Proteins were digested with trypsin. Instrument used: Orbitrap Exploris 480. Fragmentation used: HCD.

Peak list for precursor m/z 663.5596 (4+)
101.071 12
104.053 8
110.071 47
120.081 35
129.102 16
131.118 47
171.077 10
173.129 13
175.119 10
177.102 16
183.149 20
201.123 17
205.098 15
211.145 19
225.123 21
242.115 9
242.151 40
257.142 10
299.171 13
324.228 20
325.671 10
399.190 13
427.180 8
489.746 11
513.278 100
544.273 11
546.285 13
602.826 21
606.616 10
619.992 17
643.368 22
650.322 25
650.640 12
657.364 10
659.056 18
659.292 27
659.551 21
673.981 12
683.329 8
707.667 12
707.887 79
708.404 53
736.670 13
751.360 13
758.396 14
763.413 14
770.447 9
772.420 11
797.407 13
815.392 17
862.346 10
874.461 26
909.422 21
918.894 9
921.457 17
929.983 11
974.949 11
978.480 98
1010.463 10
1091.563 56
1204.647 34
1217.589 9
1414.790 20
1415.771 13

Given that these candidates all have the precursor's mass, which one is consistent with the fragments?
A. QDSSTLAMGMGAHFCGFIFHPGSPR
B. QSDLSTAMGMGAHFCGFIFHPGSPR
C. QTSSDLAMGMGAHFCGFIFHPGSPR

Answer: B
Counting the matched b and y ions gives 13 for A, 15 for B and 13 for C.

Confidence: high
Fragment ions: 101.071 a1, 104.053 imm(M), 110.071 imm(H), 120.081 imm(F), 175.119 y1, 242.115 int. PGS, 257.142 y5++, 325.671 y6++, 427.180 b4-NH3, 513.278 y5, 606.616 y17+++, 659.056 precursor-H2O++++, 659.292 precursor-NH3++++, 673.981 y19+++, 707.667 y20+++, 736.670 y21+++, 751.360 y13++, 797.407 y7, 815.392 y15++, 909.422 y17++, 918.894 b18-H2O++, 974.949 y18++, 1010.463 y19++, 1217.589 y11
Apparently also in the isolation window: LQGFEPILLGYDHFLAR, charge 3, m/z 663.69; its peaks: 242.151 b2, 299.171 b3, 643.368 y5, 758.396 y6, 921.457 y7, 978.480 y8, 1091.563 y9, 1204.647 y10, 1414.790 y12